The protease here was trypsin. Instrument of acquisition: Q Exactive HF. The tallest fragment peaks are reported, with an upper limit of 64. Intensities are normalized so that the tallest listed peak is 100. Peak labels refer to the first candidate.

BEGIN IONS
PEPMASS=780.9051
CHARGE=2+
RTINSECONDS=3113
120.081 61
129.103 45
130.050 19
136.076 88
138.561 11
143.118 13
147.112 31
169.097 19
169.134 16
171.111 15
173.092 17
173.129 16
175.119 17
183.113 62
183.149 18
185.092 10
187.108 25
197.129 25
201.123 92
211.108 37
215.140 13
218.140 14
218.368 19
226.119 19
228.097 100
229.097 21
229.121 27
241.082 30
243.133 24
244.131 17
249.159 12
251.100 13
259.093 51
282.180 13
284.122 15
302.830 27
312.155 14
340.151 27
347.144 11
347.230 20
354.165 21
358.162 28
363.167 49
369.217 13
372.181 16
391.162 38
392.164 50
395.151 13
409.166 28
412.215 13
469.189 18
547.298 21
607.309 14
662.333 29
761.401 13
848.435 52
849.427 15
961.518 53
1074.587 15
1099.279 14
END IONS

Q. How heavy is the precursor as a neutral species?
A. 1559.796 Da, the result of (m/z minus 1.00728) times 2.

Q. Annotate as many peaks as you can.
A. 147.112 = y1 | 347.230 = y3 | 547.298 = y5 | 662.333 = y6 | 761.401 = y7 | 848.435 = y8 | 961.518 = y9 | 1074.587 = y10 | 229.121 = b2 | 358.162 = b3 | 129.103 = y1-18 | 211.108 = b2-18 | 340.151 = b3-18 | 469.189 = b4-18 | 201.123 = a2

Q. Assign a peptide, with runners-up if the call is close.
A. EVEELLSVDAESLK (confidence 99%)

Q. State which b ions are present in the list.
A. b2 and b3.